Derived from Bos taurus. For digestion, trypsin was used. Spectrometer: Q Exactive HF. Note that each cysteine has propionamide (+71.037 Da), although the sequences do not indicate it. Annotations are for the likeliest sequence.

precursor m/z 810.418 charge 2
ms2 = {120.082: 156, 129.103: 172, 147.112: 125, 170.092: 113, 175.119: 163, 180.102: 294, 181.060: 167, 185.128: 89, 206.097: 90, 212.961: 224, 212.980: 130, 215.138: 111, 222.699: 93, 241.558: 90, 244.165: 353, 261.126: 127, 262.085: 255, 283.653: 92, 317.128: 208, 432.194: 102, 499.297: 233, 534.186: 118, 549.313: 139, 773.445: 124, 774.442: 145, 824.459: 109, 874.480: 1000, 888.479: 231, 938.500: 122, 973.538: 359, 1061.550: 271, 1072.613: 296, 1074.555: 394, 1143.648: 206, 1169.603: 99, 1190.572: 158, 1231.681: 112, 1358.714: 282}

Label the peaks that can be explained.
175.119 -> y1 | 549.313 -> y4 | 874.480 -> y7 | 973.538 -> y8 | 1072.613 -> y9 | 1143.648 -> y10 | 262.085 -> b2 | 120.082 -> immonium F

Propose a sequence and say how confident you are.
NM(+15.99)QSAVVPLDNIFR - 99%

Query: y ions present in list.
y1, y4, y7, y8, y9 and y10.

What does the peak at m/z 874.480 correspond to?
m/z: 874.480 | Ion: y7 | Description: the last 7 residues (PLDNIFR), charge 1+